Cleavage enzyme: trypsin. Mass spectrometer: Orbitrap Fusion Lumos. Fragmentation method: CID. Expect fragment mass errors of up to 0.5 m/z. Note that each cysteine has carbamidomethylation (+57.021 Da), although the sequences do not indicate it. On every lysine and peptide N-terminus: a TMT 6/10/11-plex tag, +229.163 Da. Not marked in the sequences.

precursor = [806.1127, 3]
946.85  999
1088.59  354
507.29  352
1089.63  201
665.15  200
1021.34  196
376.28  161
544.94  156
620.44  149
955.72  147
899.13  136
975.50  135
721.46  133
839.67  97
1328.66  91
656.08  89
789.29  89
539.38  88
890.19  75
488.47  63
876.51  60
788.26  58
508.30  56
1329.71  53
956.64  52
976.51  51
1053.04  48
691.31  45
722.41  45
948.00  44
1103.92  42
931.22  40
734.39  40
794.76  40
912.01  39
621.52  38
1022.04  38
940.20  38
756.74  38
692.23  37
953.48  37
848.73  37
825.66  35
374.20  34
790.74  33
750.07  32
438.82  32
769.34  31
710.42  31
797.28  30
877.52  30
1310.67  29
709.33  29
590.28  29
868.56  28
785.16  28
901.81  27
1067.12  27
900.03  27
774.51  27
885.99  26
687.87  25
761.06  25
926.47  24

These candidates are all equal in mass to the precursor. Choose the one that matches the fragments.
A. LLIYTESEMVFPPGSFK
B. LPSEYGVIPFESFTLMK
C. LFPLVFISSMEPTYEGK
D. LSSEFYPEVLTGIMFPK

B, i.e. LPSEYGVIPFESFTLMK.

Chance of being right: 99%
Peak labels: {"946.85": "b15-H2O++", "1088.59": "b8", "507.29": "y2", "1089.63": "b8 isotope", "665.15": "y9++", "1021.34": "b16++", "376.28": "y1", "544.94": "b8++", "620.44": "y3", "955.72": "b15++", "899.13": "b14++", "975.50": "b7", "721.46": "y4", "839.67": "b13-H2O++", "1328.66": "y9", "656.08": "y9-H2O++", "876.51": "b6", "508.30": "y2 isotope", "1329.71": "y9 isotope", "976.51": "b7 isotope", "621.52": "y3 isotope", "877.52": "b6 isotope", "1310.67": "y9-H2O", "868.56": "y5"}